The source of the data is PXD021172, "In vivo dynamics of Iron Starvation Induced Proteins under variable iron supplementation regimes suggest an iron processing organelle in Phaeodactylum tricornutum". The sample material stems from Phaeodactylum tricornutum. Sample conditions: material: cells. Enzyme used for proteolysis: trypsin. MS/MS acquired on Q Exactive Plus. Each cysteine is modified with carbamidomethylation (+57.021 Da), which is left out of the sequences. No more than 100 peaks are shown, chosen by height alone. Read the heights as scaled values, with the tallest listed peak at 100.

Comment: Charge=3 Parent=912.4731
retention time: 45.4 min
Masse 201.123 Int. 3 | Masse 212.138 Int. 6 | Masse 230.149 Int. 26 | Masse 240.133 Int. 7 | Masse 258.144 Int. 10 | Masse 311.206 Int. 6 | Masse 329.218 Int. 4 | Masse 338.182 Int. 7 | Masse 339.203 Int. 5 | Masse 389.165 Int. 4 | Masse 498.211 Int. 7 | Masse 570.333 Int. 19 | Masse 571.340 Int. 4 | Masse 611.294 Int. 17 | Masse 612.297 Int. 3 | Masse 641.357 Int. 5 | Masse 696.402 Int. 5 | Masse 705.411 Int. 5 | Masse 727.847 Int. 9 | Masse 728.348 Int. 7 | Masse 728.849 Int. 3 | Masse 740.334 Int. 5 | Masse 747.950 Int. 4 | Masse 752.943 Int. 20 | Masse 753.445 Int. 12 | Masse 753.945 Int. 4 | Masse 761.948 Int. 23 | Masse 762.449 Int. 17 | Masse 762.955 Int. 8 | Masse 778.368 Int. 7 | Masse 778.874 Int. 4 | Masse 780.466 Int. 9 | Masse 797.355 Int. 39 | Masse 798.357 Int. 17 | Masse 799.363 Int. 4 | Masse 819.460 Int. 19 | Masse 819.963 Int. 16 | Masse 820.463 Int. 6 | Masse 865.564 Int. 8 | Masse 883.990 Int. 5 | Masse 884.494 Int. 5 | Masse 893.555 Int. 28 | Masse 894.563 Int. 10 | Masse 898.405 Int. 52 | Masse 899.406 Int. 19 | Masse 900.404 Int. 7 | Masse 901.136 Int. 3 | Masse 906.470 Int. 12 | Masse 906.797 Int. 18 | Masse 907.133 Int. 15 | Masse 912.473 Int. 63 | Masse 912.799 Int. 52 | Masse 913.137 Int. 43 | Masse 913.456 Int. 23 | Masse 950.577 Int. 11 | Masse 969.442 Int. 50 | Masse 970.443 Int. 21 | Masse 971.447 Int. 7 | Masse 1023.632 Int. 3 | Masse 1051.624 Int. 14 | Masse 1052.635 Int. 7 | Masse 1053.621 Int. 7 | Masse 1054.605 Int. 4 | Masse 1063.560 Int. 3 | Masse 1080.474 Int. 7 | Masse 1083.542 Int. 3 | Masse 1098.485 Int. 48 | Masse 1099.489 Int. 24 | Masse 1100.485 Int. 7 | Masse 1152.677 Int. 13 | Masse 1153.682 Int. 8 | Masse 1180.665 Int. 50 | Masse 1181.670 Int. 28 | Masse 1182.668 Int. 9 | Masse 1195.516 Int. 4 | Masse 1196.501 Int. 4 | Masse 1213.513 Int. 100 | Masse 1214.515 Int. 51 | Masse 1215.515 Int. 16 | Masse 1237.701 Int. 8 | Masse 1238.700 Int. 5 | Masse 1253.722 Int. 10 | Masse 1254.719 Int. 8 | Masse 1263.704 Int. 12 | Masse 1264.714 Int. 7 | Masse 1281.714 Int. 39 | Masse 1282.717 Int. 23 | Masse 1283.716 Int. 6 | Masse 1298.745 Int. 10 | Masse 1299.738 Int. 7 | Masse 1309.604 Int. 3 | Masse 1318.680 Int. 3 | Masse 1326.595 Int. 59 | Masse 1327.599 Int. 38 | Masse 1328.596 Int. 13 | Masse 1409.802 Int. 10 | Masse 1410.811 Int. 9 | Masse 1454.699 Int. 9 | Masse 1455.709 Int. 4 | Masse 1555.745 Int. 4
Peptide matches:
  VGTVGRPLIGTETKIDEATGELCYR | 0.99
Mods: only the fixed ones | Theoretical neutral mass: 2734.3960 Da | Explained intensity: 94% | Species: Phaeodactylum tricornutum | Order not fixed by the main ion series: G2-T3, V4-R6, P7-L8, Y24-R25
Interpreted peaks: 1213.513 (y10), 912.473 (precursor³⁺), 1326.595 (y11), 912.799 (precursor³⁺ isotope), 898.405 (y7), 1214.515 (y10 isotope), 969.442 (y8), 1180.665 (b12), 1098.485 (y9), 913.137 (precursor³⁺ 2nd isotope), 1281.714 (b13), 797.355 (y6), 1327.599 (y11 isotope), 1181.670 (b12 isotope), 893.555 (b9), 230.149 (a3), 1099.489 (y9 isotope), 761.948 (b15²⁺), 1282.717 (b13 isotope), 970.443 (y8 isotope), 752.943 (b15-H2O²⁺), 899.406 (y7 isotope), 570.333 (b6), 819.460 (b16²⁺), 906.797 (precursor-H2O³⁺ isotope), 762.449 (b15²⁺ isotope), 611.294 (y4), 798.357 (y6 isotope), 1215.515 (y10 2nd isotope), 819.963 (b16²⁺ isotope), 907.133 (precursor-H2O³⁺ 2nd isotope), 1051.624 (b11), 1152.677 (a12), 1328.596 (y11 2nd isotope), 753.445 (b15-H2O²⁺ isotope), 906.470 (precursor-H2O³⁺), 1263.704 (b13-H2O), 950.577 (b10), 1409.802 (b14), 1253.722 (a13), 258.144 (b3), 894.563 (b9 isotope), 780.466 (b8), 1182.668 (b12 2nd isotope), 1410.811 (b14 isotope), 727.847 (y12²⁺), 1454.699 (y12), 1254.719 (a13 isotope), 762.955 (b15²⁺ 2nd isotope), 1153.682 (a12 isotope), 865.564 (a9), 498.211 (y3), 1264.714 (b13-H2O isotope), 778.368 (y13²⁺), 1080.474 (y9-H2O), 971.447 (y8 2nd isotope), 1100.485 (y9 2nd isotope), 240.133 (b3-H2O), 900.404 (y7 2nd isotope), 728.348 (y12²⁺ isotope), 338.182 (y2), 1052.635 (b11 isotope), 1283.716 (b13 2nd isotope), 820.463 (b16²⁺ 2nd isotope), 696.402 (b14-H2O²⁺), 705.411 (b14²⁺), 740.334 (y5), 884.494 (b17²⁺ isotope), 339.203 (b4-H2O), 641.357 (b13²⁺), 883.990 (b17²⁺), 778.874 (y13²⁺ isotope), 753.945 (b15-H2O²⁺ 2nd isotope), 1195.516 (y10-H2O), 1555.745 (y13), 571.340 (b6 isotope), 799.363 (y6 2nd isotope), 1455.709 (y12 isotope), 389.165 (int(GTET)), 612.297 (y4 isotope), 201.123 (int(TV)), 1083.542 (y19²⁺), 728.849 (y12²⁺ 2nd isotope), 1318.680 (y24²⁺), 1023.632 (a11)